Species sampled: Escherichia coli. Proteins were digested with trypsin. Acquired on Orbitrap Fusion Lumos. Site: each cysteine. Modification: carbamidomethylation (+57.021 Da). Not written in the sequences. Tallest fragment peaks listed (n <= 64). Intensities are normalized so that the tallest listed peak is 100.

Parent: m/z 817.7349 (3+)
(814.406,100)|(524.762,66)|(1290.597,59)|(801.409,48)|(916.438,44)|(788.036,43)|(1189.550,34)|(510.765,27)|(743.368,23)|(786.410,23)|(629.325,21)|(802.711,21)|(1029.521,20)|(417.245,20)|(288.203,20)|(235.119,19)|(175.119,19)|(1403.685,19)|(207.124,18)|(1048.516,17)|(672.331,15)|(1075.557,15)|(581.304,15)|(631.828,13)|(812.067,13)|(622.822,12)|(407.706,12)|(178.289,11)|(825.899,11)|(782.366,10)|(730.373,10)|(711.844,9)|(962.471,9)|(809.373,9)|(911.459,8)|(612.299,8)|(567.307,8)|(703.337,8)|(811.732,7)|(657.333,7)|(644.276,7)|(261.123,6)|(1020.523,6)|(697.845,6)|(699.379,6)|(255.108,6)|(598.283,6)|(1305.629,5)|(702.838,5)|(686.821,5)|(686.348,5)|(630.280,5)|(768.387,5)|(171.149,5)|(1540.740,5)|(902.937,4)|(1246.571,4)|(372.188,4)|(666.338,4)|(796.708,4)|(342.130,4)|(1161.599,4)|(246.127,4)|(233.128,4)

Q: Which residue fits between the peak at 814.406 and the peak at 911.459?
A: Delta = 97.053; match: proline (P) (residue mass 97.053).

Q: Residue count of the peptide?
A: The peptide is 22 residues long.

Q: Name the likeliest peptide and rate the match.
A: DRTGLEAAPHLTCIDATPDELR
Match confidence: 0.99
Not ruled out: n/a

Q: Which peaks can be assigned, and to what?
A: {"175.119": "y1", "207.124": "internal-PH-CO", "235.119": "internal-PH", "255.108": "b2-NH3", "288.203": "y2", "342.130": "internal-PDE", "372.188": "b7(2+)", "407.706": "b8(2+)", "417.245": "y3", "524.762": "b10(2+)", "581.304": "b11(2+)", "612.299": "y5-NH3", "622.822": "b12-H2O(2+)", "629.325": "y5", "631.828": "b12(2+)", "672.331": "b6", "702.838": "b13-H2O(2+)", "703.337": "b13-H2O(2+)+i", "711.844": "b13(2+)", "730.373": "y6", "743.368": "b7", "768.387": "b14(2+)", "786.410": "a8", "801.409": "y7", "811.732": "prec-H2O(3+)", "812.067": "prec-NH3(3+)", "814.406": "b8", "825.899": "b15(2+)", "902.937": "b17-H2O(2+)", "911.459": "b9", "916.438": "y8", "1020.523": "a10", "1029.521": "y9", "1048.516": "b10", "1161.599": "b11", "1189.550": "y10", "1290.597": "y11", "1403.685": "y12", "1540.740": "y13"}

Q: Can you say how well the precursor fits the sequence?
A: m/z calculated: 817.7359. Resulting error: -1.3 ppm.